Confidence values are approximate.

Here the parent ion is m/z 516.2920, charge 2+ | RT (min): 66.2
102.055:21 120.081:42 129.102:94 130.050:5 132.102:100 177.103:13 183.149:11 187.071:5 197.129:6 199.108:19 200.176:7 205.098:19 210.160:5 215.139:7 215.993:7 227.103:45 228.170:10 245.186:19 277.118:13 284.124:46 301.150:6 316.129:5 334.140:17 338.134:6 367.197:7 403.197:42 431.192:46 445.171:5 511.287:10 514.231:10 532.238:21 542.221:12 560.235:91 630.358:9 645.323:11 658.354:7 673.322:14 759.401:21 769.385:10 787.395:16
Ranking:
- KVPEGFEIL - secure
Modifications: none
Monoisotopic mass: 1030.5699 Da
Precursor error: -0.4 ppm
Bond coverage: 5 of 8
Cleavage: one end was not made by the enzyme
Stretches of unproven order: K1-V2, P3-G5
Peak labels: 102.055 is imm(E), 120.081 is imm(F), 132.102 is y1, 200.176 is a2, 210.160 is b2-H2O, 228.170 is b2, 245.186 is y2, 284.124 is internal PEG, 316.129 is internal EGF-H2O, 334.140 is internal EGF, 431.192 is internal PEGF, 511.287 is b5, 560.235 is internal PEGFE, 630.358 is a6, 658.354 is b6, 673.322 is internal PEGFEI, 759.401 is a7, 769.385 is b7-H2O, 787.395 is b7

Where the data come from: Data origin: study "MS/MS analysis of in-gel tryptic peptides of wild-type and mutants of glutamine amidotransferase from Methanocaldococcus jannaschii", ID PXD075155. Taxonomy: Methanocaldococcus jannaschii. Sample details: material: purified recombinant glutamine amidotransferase, in-gel tryptic peptides; genotype: D110N substitution. Proteolysis: trypsin. Spectrometer: Q Exactive HF.